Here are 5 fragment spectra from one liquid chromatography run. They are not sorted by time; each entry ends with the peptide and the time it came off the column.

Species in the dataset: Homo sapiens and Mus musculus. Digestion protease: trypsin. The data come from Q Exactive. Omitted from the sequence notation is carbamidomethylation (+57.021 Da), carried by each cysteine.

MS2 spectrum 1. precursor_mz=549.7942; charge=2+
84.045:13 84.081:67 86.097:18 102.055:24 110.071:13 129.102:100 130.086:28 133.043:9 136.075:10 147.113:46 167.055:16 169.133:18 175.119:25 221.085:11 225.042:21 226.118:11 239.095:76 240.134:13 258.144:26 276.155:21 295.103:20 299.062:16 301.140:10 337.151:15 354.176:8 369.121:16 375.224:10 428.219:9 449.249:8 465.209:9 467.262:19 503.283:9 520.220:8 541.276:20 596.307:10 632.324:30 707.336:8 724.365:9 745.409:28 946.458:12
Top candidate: [Gln->pyro-Glu]-QNKLEQVEK 0.99
Annotation:
84.045 13 a1
84.081 67 immonium K-NH3
86.097 18 immonium L/I
102.055 24 immonium E
110.071 13 n/a
129.102 100 y1-H2O
130.086 28 y1-NH3
133.043 9 n/a
136.075 10 n/a
147.113 46 y1
167.055 16 n/a
169.133 18 n/a
175.119 25 n/a
221.085 11 n/a
225.042 21 n/a
226.118 11 n/a
239.095 76 n/a
240.134 13 n/a
258.144 26 y2-H2O
276.155 21 y2
295.103 20 n/a
299.062 16 n/a
301.140 10 n/a
337.151 15 b3-NH3
354.176 8 b3
369.121 16 n/a
375.224 10 y3
428.219 9 n/a
449.249 8 b4-H2O
465.209 9 n/a
467.262 19 b4
503.283 9 y4
520.220 8 n/a
541.276 20 parent-NH3(2+)
596.307 10 b5
632.324 30 y5
707.336 8 b6-NH3
724.365 9 b6
745.409 28 y6
946.458 12 n/a
Recorded at 47.2 min

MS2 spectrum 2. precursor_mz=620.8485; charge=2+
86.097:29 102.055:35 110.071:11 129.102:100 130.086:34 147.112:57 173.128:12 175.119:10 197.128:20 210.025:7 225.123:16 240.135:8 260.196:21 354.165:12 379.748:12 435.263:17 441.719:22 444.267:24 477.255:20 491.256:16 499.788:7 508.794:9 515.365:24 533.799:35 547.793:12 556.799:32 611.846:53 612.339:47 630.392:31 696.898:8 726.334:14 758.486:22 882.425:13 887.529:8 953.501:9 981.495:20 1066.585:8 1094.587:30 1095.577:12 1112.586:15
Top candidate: [Gln->pyro-Glu]-QLEEKDRVLK 0.99
Annotation:
86.097 29 immonium L/I
102.055 35 immonium E
110.071 11 n/a
129.102 100 y1-H2O
130.086 34 y1-NH3
147.112 57 y1
173.128 12 n/a
175.119 10 n/a
197.128 20 a2
210.025 7 n/a
225.123 16 b2
240.135 8 n/a
260.196 21 y2
354.165 12 b3
379.748 12 y6(2+)
435.263 17 y7-H2O(2+)
441.719 22 b7(2+)
444.267 24 y7(2+)
477.255 20 n/a
491.256 16 b8(2+)
499.788 7 y8-H2O(2+)
508.794 9 y8(2+)
515.365 24 y4
533.799 35 n/a
547.793 12 b9(2+)
556.799 32 n/a
611.846 53 parent-H2O(2+)
612.339 47 parent-NH3(2+)
630.392 31 y5
696.898 8 n/a
726.334 14 b6
758.486 22 y6
882.425 13 b7
887.529 8 y7
953.501 9 a8
981.495 20 b8
1066.585 8 a9
1094.587 30 b9
1095.577 12 n/a
1112.586 15 n/a
Recorded at 60.5 min

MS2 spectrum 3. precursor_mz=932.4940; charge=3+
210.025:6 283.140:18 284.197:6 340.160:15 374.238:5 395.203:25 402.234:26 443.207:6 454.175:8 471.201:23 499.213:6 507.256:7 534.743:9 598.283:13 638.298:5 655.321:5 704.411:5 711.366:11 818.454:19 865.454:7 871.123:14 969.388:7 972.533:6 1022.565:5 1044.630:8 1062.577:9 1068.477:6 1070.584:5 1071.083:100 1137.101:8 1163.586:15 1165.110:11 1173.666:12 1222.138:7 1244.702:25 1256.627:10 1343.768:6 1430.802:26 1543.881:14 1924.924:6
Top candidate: LAPANGMPTGENVISVAELINAMKQVK 0.99
Annotation:
210.025 6 n/a
283.140 18 int. PAN
284.197 6 n/a
340.160 15 int. PANG
374.238 5 y3
395.203 25 n/a
402.234 26 n/a
443.207 6 n/a
454.175 8 n/a
471.201 23 int. PANGM
499.213 6 int. PTGEN
507.256 7 b6-NH3
534.743 9 n/a
598.283 13 int. PTGENV
638.298 5 b7-NH3
655.321 5 b7
704.411 5 y6
711.366 11 n/a
818.454 19 y7
865.454 7 n/a
871.123 14 y25(3+)
969.388 7 n/a
972.533 6 n/a
1022.565 5 y19(2+)
1044.630 8 y9
1062.577 9 y20-NH3(2+)
1068.477 6 n/a
1070.584 5 n/a
1071.083 100 y20(2+)
1137.101 8 n/a
1163.586 15 n/a
1165.110 11 y22(2+)
1173.666 12 y10
1222.138 7 y23(2+)
1244.702 25 y11
1256.627 10 n/a
1343.768 6 y12
1430.802 26 y13
1543.881 14 y14
1924.924 6 n/a
Recorded at 137.0 min

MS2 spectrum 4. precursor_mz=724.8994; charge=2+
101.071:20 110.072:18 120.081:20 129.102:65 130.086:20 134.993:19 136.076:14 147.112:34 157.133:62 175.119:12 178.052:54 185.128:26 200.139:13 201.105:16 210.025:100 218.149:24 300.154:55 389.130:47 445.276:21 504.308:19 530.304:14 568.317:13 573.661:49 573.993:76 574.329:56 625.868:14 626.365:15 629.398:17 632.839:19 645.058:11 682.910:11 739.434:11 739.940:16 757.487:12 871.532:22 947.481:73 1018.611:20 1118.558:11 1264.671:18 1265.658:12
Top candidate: AIDMFNKAINLAK 0.99
Annotation:
101.071 20 n/a
110.072 18 n/a
120.081 20 immonium F
129.102 65 y1-H2O
130.086 20 y1-NH3
134.993 19 n/a
136.076 14 n/a
147.112 34 y1
157.133 62 a2
175.119 12 n/a
178.052 54 n/a
185.128 26 b2
200.139 13 y2-H2O
201.105 16 n/a
210.025 100 n/a
218.149 24 y2
300.154 55 b3
389.130 47 n/a
445.276 21 y4
504.308 19 n/a
530.304 14 n/a
568.317 13 n/a
573.661 49 n/a
573.993 76 n/a
574.329 56 n/a
625.868 14 n/a
626.365 15 n/a
629.398 17 y6
632.839 19 y11(2+)
645.058 11 n/a
682.910 11 n/a
739.434 11 n/a
739.940 16 n/a
757.487 12 y7
871.532 22 y8
947.481 73 n/a
1018.611 20 y9
1118.558 11 b10
1264.671 18 y11
1265.658 12 n/a
Recorded at 108.7 min

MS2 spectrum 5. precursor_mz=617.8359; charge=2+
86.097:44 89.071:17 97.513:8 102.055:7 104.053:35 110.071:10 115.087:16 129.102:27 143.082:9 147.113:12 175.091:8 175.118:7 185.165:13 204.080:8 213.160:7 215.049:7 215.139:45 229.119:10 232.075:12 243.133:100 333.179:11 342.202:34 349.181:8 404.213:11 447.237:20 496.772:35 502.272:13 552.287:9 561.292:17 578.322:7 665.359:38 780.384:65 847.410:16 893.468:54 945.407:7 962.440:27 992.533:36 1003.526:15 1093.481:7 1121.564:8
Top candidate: LEVLDSTKSSR 0.99
Annotation:
86.097 44 immonium L/I
89.071 17 n/a
97.513 8 n/a
102.055 7 immonium E
104.053 35 n/a
110.071 10 n/a
115.087 16 n/a
129.102 27 n/a
143.082 9 n/a
147.113 12 n/a
175.091 8 n/a
175.118 7 y1
185.165 13 int. VL-CO
204.080 8 n/a
213.160 7 int. VL
215.049 7 n/a
215.139 45 a2
229.119 10 int. EV
232.075 12 n/a
243.133 100 b2
333.179 11 y6(2+)
342.202 34 b3
349.181 8 y3
404.213 11 n/a
447.237 20 y8(2+)
496.772 35 y9(2+)
502.272 13 n/a
552.287 9 y10-H2O(2+)
561.292 17 y10(2+)
578.322 7 y5
665.359 38 y6
780.384 65 y7
847.410 16 n/a
893.468 54 y8
945.407 7 n/a
962.440 27 n/a
992.533 36 y9
1003.526 15 n/a
1093.481 7 n/a
1121.564 8 n/a
Apparently also in the isolation window: AAMDNSEIAGEK (2+), giving 143.082: b2 | 147.113: y1 | 404.213: y4 | 847.410: y8 | 962.440: y9 | 1093.481: y10
Recorded at 48.5 min